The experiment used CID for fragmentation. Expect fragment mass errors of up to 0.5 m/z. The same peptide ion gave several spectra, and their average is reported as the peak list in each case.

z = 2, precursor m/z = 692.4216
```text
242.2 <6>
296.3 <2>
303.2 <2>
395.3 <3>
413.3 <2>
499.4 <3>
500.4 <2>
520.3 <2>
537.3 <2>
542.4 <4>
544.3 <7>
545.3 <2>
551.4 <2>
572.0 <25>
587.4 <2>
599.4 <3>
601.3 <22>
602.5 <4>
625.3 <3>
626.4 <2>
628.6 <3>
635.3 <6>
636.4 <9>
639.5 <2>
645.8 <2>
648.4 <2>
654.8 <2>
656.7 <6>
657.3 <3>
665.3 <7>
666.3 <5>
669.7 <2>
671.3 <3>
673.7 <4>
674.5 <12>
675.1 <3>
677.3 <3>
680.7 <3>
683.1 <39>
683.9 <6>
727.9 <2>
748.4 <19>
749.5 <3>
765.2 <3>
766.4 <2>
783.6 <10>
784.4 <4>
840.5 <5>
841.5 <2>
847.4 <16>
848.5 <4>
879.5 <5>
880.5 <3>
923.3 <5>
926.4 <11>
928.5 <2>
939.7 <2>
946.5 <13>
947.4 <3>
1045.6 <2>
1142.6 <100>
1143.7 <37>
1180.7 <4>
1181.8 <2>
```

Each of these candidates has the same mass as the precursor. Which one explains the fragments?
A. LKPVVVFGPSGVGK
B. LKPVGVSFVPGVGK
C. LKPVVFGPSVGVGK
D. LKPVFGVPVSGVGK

A fits best. b and y ions matched: 15 for A, 8 for B, 9 for C and 7 for D.

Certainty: almost certain, 99%
Annotated peaks: {"303.2": "y3", "544.3": "y6", "601.3": "y7", "748.4": "y8", "847.4": "y9", "946.5": "y10", "1045.6": "y11", "1142.6": "y12", "572.0": "y12++", "242.2": "b2", "537.3": "b5", "636.4": "b6", "783.6": "b7", "840.5": "b8", "1180.7": "b12", "928.5": "y10-H2O", "520.3": "b5-NH3", "683.1": "parent-H2O++", "545.3": "y6 M+1", "749.5": "y8 M+1", "784.4": "b7 M+1", "841.5": "b8 M+1", "848.5": "y9 M+1", "947.4": "y10 M+1", "1143.7": "y12 M+1", "1181.8": "b12 M+1"}